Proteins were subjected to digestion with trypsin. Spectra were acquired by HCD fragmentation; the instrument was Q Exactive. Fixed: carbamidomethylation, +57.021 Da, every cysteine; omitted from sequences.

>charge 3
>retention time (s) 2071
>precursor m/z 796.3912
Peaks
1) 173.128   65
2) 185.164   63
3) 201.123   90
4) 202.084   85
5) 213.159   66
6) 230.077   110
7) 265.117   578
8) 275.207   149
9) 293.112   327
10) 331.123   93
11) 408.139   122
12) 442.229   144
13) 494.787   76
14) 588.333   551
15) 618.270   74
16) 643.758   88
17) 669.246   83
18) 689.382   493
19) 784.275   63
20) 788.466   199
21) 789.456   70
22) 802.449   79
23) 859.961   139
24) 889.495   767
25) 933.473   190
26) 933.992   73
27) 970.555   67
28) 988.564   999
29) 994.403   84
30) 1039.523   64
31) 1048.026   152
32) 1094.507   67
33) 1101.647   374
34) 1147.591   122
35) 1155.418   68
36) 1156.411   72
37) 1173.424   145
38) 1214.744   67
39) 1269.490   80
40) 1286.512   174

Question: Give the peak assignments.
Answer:
275.207,y2 +KK
588.333,y5 +PTD
689.382,y6 +T
889.495,y8 +TV
988.564,y9 +V
494.787,y9^2
1101.647,y10 +I
802.449,y15^2
859.961,y16^2 +D
1048.026,y19^2 +DNF
293.112,b2 +YE
408.139,b3 +D
669.246,b5 +NF
784.275,b6 +D
1173.424,b10
1286.512,b11 +L
970.555,y9-H2O
1039.523,y19-NH3^2
1155.418,b10-H2O
1156.411,b10-NH3
1269.490,b11-NH3
265.117,a2
173.128,internal VT-CO
185.164,internal IV-CO
201.123,internal VT
213.159,internal IV
230.077,internal DN
442.229,internal PTDK

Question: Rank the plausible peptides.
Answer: YEDNFDSTSNLIVTVTPTDKK
Match probability: 99%